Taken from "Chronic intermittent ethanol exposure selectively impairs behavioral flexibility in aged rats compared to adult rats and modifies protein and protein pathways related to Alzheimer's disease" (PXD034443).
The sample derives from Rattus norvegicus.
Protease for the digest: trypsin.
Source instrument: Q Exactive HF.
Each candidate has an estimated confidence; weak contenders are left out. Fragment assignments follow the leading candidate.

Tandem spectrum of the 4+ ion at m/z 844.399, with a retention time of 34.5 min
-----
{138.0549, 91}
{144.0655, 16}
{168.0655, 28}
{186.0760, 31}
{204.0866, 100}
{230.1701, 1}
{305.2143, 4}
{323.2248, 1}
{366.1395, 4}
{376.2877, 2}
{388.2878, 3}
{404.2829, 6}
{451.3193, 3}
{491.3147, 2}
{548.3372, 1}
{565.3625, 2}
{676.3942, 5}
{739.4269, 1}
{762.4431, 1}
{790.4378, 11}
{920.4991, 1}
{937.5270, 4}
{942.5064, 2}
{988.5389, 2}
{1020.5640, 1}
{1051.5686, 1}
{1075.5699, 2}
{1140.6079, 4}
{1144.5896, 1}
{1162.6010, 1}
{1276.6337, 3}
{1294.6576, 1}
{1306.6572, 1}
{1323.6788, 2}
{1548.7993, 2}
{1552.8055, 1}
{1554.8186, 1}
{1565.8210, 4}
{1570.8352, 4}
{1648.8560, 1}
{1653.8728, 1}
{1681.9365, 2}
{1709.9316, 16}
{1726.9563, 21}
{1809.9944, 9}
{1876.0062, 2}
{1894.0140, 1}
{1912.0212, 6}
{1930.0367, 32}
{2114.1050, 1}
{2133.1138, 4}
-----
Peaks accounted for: 451.3193: y1 +K[TMTpro], 565.3625: y2 +N, 739.4269: y4 +SS, 937.5270: y6 +PT, 1051.5686: y7 +N, 1323.6788: y10 +SGQ, 404.2829: b1 +[TMTpro]-V, 491.3147: b2 +S, 548.3372: b3 +G, 676.3942: b4 +Q, 790.4378: b5 +N, 988.5389: b7 +PT, 1075.5699: b8 +S, 1162.6010: b9 +S, 1276.6337: b10 +N, 920.4991: y6-NH3, 1306.6572: y10-NH3, 1144.5896: b9-H2O, 376.2877: a1, 762.4431: a5, 138.0549: oxonium HexNAc fragment, 144.0655: oxonium HexNAc fragment, 168.0655: oxonium HexNAc-2H2O, 186.0760: oxonium HexNAc-H2O, 204.0866: oxonium HexNAc, 366.1395: oxonium HexHexNAc, 1726.9563: Y0, 1930.0367: Y1, 2133.1138: Y2, 305.2143: tag ion
Top hit: [TMTpro]-VSGQNPTSSNK[TMTpro] with an N-glycan of about 1648 Da, composition not settled (0.90)
Neutral mass: 3373.567 Da